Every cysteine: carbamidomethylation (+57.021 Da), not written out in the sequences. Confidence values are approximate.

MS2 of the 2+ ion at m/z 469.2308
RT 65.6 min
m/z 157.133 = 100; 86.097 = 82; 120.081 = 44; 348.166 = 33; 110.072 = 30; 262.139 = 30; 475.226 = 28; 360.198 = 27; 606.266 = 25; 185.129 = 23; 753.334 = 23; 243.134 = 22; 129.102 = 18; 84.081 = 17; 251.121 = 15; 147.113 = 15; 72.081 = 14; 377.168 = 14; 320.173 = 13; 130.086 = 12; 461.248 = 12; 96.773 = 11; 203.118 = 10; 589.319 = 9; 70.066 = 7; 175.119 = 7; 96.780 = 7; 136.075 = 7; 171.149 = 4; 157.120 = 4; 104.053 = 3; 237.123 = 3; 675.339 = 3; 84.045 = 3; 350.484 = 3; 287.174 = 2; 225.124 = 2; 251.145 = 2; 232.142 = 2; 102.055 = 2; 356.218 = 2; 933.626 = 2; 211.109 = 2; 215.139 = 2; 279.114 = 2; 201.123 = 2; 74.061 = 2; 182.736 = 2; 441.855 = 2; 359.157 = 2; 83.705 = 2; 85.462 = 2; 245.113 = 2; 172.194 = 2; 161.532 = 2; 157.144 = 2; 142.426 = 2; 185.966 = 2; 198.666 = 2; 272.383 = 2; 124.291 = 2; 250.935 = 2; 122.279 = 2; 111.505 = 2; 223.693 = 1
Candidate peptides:
1. AIFMDQGR (0.99)
Modifications: none | Formula: C40H64N12O12S | Theoretical neutral mass: 936.4487 Da | Bond coverage: 6 of 7 | Protein match: L-cystine transport system ATP-binding protein TcyN (tcyN, P37774) | Species: Escherichia coli | Precursor neutral mass: 936.447 Da | Residues the ladder does not order: A1-I2
Fragment ions: 84.045 imm. Q-NH3 | 86.097 imm. L/I | 104.053 imm. M | 120.081 imm. F | 157.133 a2 | 175.119 y1 | 185.129 b2 | 232.142 y2 | 251.121 internal-FM-CO | 279.114 internal-FM | 360.198 y3 | 377.168 y6^2 | 475.226 y4 | 606.266 y5 | 753.334 y6

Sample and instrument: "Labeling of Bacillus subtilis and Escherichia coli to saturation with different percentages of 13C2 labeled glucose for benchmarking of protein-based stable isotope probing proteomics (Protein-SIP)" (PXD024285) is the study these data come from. The study's record names Escherichia coli and Bacillus subtilis subsp. subtilis 6051-HGW. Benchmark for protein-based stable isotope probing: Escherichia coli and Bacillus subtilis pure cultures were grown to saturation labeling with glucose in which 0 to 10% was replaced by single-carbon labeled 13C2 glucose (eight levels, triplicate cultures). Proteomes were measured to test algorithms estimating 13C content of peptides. Conditions of this sample: strain: K12; material: cells; medium: M9 minimal medium with glucose; treatment: glucose-2-13C labeling; dose: 0% 13C2 glucose (natural abundance). Proteins were digested with trypsin. Precursors were fragmented using HCD; instrument: Q Exactive Plus.